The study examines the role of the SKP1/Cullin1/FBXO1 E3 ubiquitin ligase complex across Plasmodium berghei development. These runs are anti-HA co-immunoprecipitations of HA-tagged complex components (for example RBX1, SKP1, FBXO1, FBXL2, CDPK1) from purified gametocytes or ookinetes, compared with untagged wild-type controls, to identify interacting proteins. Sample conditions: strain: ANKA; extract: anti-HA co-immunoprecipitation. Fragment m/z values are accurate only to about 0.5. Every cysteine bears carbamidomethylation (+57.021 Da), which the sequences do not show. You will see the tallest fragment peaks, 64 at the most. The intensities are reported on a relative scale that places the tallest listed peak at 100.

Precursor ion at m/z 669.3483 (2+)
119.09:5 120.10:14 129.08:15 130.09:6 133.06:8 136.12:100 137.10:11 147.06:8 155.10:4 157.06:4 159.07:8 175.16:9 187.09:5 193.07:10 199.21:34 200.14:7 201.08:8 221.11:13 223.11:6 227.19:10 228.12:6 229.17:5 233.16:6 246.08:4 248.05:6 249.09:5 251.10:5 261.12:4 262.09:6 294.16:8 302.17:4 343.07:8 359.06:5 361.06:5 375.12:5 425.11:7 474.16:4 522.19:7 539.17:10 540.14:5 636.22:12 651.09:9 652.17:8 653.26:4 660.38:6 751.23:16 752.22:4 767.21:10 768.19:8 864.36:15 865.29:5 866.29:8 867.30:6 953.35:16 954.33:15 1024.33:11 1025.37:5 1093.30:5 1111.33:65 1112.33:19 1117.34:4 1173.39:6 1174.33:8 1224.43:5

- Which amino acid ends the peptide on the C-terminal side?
  Arginine, i.e. R.

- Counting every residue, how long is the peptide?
  11 residues.

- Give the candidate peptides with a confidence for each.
  IISCIDNFLSR, 99%

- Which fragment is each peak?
  175.16 y1, 262.09 y2, 375.12 y3, 522.19 y4, 636.22 y5, 751.23 y6, 864.36 y7, 1024.33 y8, 1111.33 y9, 1224.43 y10, 227.19 b2, 474.16 b4, 157.06 y1-18, 1093.30 y9-18, 199.21 a2, 660.38 parent-18^2, 120.10 imm(F), 752.22 y6 M+1, 865.29 y7 M+1, 1025.37 y8 M+1, 1112.33 y9 M+1

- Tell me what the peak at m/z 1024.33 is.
  The peak at m/z 1024.33 comes from y8, that is, the last 8 residues (CIDNFLSR), charge 1+.

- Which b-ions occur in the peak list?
  b2 and b4.

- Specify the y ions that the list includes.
  y1, y2, y3, y4, y5, y6, y7, y8, y9 and y10.